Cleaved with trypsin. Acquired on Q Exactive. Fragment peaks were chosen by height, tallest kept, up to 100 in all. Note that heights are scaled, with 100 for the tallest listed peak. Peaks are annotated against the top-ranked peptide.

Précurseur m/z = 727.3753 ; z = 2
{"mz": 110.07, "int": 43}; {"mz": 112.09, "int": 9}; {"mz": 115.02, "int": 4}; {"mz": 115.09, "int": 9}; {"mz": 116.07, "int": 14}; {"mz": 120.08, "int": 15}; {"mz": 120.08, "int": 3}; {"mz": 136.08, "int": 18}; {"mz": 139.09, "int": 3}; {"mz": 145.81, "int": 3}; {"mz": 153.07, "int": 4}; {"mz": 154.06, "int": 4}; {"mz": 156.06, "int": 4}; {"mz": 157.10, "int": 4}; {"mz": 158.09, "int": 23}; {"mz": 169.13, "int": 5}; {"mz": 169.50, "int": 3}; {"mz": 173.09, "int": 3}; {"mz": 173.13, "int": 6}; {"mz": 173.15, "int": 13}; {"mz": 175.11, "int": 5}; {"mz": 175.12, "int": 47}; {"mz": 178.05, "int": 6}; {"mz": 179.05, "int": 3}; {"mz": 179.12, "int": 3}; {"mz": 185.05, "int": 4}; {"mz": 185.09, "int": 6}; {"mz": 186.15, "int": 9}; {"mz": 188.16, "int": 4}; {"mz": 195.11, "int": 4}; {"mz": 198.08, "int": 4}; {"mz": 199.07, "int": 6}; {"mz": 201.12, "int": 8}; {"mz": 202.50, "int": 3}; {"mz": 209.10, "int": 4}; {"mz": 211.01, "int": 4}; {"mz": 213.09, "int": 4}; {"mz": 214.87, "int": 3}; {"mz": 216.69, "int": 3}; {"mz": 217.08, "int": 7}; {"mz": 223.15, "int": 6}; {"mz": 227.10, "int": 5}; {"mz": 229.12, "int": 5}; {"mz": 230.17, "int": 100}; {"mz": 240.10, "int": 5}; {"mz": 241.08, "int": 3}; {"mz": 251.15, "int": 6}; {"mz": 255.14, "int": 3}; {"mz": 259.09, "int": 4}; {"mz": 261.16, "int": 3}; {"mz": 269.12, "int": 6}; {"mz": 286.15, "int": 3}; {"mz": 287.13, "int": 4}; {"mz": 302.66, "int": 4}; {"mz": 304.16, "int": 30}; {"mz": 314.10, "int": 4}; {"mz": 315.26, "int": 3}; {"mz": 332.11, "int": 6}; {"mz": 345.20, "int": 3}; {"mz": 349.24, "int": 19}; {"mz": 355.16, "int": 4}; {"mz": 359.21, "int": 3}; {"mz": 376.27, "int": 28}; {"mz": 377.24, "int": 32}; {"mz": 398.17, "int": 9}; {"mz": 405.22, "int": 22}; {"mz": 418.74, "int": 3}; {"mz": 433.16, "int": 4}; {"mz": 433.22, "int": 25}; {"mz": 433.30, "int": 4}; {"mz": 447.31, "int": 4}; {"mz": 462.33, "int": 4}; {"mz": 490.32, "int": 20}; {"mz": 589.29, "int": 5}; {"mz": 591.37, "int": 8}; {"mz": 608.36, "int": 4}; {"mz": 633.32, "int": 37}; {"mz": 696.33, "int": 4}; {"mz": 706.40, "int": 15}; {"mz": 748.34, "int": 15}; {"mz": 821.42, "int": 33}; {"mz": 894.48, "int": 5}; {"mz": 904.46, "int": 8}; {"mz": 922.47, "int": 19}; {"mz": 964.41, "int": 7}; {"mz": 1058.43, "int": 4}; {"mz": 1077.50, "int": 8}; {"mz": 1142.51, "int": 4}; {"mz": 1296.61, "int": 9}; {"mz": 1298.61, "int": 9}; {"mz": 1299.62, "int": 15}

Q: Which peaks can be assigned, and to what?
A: y1 = 175.12, y2 = 304.16, y5 = 633.32, y6 = 748.34, y8 = 964.41, y9 = 1077.50, b1 = 377.24, b2 = 490.32, b3 = 591.37, b4 = 706.40, b5 = 821.42, b6 = 922.47, y1-NH3 = 158.09, y2-H2O = 286.15, y2-NH3 = 287.13, b6-H2O = 904.46, a1 = 349.24, a2 = 462.33, a6 = 894.48, int. TDN[Deamidated]-H2O = 314.10, int. TDN[Deamidated] = 332.11, int. TDN[Deamidated]T = 433.16, Imm-R-NH3 = 112.09, Imm-F = 120.08, whole tag = 230.17

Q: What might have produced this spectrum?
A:
#1 [TMT6plex]-FITDN[Deamidated]TVEER: very high, 99%

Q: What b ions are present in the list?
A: b1, b2, b3, b4, b5 and b6.

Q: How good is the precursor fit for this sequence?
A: Calculated m/z 727.3722 implies an error of +4.2 ppm.

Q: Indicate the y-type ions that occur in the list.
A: y1, y2, y5, y6, y8 and y9.